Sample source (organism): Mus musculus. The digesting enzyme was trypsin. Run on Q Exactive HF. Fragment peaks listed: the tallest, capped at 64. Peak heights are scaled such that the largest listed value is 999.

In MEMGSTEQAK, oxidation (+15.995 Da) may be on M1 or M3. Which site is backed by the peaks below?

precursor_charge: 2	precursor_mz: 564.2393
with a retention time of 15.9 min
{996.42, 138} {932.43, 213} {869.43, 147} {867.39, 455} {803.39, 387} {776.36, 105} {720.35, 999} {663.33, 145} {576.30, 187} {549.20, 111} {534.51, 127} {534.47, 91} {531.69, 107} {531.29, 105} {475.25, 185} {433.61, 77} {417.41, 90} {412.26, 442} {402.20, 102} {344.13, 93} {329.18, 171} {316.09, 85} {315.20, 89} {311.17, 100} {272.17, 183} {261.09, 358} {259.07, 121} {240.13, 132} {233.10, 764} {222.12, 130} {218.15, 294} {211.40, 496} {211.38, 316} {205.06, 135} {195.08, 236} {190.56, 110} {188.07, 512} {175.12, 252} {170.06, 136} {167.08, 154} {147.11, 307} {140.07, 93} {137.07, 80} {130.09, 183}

Ion(s) b2 at 261.09, y8 at 867.39 and y9 at 996.42: match for M3, no match for M1. The peptide is MEM(+15.99)GSTEQAK, with the modification on M3.

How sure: confident, 99%
Interpreted peaks:
y1-NH3	130.09
y1	147.11
int M(+15.99)G	205.06
y2	218.15
a2	233.10
b2	261.09
y3-NH3	329.18
b3-CH4SO	344.13
y4	475.25
y5	576.30
y6	663.33
y7	720.35
y8-CH4SO	803.39
y8	867.39
y9-CH4SO	932.43
y9	996.42